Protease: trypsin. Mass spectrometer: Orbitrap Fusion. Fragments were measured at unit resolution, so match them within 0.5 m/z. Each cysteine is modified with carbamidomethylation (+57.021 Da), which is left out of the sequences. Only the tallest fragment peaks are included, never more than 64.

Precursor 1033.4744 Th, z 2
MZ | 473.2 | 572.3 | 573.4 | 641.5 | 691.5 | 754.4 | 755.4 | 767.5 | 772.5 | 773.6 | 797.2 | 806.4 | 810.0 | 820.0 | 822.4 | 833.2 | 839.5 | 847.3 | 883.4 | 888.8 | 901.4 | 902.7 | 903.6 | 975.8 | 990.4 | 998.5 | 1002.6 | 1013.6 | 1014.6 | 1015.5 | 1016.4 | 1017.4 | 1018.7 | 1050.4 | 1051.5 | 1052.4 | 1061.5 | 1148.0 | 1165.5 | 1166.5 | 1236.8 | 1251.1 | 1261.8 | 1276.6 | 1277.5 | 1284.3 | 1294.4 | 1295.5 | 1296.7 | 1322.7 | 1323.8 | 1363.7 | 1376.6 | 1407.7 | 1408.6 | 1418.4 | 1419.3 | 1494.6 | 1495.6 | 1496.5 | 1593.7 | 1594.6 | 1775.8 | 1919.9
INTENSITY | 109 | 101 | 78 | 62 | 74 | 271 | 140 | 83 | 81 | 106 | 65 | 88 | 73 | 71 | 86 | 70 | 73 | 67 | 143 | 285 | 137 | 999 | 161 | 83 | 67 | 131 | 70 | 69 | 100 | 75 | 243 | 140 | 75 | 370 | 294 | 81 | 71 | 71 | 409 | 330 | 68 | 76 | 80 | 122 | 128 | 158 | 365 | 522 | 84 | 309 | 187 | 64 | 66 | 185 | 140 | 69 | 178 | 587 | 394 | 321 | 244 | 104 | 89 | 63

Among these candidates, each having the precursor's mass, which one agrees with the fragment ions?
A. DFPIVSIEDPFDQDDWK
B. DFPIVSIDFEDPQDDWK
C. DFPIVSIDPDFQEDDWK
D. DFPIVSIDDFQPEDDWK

Option A: DFPIVSIEDPFDQDDWK. In terms of matched b and y ions, the counts are 17 for A, 13 for B, 12 for C and 13 for D.

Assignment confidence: high
Fragment annotation: b4 (473.2), b5 (572.3), y5 (691.5), b7-H2O (754.4), b7-H2O iso1 (755.4), b7 (772.5), y6 (806.4), b8-H2O (883.4), b8 (901.4), y15(2+) (902.7), b9-H2O (998.5), b9 (1016.4), b9 iso1 (1017.4), y8 (1050.4), y8 iso1 (1051.5), y9 (1165.5), y9 iso1 (1166.5), y10-NH3 (1277.5), y10 (1294.4), y11 (1407.7), y11 iso1 (1408.6), y12 (1494.6), y12 iso1 (1495.6), y13 (1593.7), y13 iso1 (1594.6), b16 (1919.9)